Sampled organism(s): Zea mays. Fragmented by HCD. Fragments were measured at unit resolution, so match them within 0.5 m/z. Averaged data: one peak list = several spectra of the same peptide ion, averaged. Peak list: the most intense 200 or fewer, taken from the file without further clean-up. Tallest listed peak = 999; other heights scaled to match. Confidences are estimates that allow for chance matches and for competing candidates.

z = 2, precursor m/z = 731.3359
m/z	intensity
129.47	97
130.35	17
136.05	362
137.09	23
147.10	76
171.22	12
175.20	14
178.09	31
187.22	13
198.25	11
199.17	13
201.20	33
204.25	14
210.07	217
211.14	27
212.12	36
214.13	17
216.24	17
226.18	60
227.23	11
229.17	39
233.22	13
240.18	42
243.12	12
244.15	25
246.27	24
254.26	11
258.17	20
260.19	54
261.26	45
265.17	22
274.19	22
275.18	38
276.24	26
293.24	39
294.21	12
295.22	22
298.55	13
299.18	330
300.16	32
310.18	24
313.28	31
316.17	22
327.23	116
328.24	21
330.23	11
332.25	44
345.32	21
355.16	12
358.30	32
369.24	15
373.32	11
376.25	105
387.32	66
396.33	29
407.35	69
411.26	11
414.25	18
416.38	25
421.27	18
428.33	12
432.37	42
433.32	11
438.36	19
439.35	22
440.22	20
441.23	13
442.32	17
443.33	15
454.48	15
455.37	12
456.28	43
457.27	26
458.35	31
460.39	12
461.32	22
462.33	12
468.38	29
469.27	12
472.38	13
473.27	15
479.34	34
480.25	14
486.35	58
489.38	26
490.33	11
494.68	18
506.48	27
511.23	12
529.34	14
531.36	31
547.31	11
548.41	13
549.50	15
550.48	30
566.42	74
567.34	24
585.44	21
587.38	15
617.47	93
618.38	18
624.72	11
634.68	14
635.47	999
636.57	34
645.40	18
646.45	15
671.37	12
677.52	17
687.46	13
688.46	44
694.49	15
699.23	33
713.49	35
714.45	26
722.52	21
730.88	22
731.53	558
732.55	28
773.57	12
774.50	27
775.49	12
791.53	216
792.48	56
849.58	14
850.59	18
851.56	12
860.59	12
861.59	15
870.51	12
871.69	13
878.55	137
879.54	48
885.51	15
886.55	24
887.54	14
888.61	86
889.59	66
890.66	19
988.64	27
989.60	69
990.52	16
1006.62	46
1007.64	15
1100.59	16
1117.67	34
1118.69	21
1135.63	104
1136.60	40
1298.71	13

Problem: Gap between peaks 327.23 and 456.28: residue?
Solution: The residue mass of glutamate (E) is 129.04, which matches the gap of 129.05.

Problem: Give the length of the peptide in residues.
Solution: 12 amino acid residues.

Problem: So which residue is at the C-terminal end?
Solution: Lysine, i.e. K.

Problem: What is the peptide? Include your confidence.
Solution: {"YYEQSPQSFANK": "confident"}

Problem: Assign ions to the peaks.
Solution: 261.26 -> y2, 299.18 -> a2, 327.23 -> b2, 332.25 -> y3, 396.33 -> y7++, 456.28 -> b3, 461.32 -> y4-H2O, 479.34 -> y4, 480.25 -> y4 M+1, 774.50 -> y7-NH3, 775.49 -> y7-NH3 M+1, 791.53 -> y7, 792.48 -> y7 M+1, 878.55 -> y8, 988.64 -> y9-H2O, 989.60 -> y9-NH3, 990.52 -> y9-NH3 M+1, 1006.62 -> y9, 1007.64 -> y9 M+1, 1117.67 -> y10-H2O, 1135.63 -> y10, 1136.60 -> y10 M+1

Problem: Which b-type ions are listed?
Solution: b2 and b3.

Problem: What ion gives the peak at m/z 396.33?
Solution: You are looking at y7++ at m/z 396.33, which corresponds to the last 7 residues (PQSFANK), charge 2+.

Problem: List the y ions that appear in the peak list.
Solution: y2, y3, y4, y7, y8, y9 and y10.